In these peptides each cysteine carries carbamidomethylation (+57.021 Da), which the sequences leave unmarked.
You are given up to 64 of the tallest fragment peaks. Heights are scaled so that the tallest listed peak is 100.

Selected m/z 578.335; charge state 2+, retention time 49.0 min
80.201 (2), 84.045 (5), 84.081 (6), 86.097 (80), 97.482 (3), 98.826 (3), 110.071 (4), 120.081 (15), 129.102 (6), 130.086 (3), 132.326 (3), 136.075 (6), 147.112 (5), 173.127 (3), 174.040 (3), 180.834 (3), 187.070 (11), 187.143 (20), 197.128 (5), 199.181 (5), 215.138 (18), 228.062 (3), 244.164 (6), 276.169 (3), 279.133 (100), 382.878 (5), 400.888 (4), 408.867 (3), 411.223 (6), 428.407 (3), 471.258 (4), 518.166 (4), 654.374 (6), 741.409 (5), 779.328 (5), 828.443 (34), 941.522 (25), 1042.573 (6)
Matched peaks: 86.10 is immonium L/I | 828.44 is y8+ | 941.52 is y9+ | 187.14 is a2+ | 215.14 is b2+ | 1042.57 is y10+ | 654.37 is y6+ | 411.22 is internal-PLEA | 244.16 is y2+ | 84.08 is immonium K-NH3 | 129.10 is y1-H2O+ | 84.05 is immonium E-H2O | 197.13 is b2-H2O+ | 147.11 is y1+ | 741.41 is y7+ | 130.09 is y1-NH3+
Match: ITISSPLEAPK [0.99]
PTMs: none
Chemical formula: C52H90N12O17
Share of listed intensity explained: 55%
Bond coverage: 7 of 10
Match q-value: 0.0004
Order not shown by the fragments: P6-A9

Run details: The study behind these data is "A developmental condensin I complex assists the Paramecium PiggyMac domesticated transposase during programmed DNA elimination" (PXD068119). Sample species: Paramecium tetraurelia. Proteins were cut into peptides with trypsin. The instrument in this experiment was timsTOF Pro 2.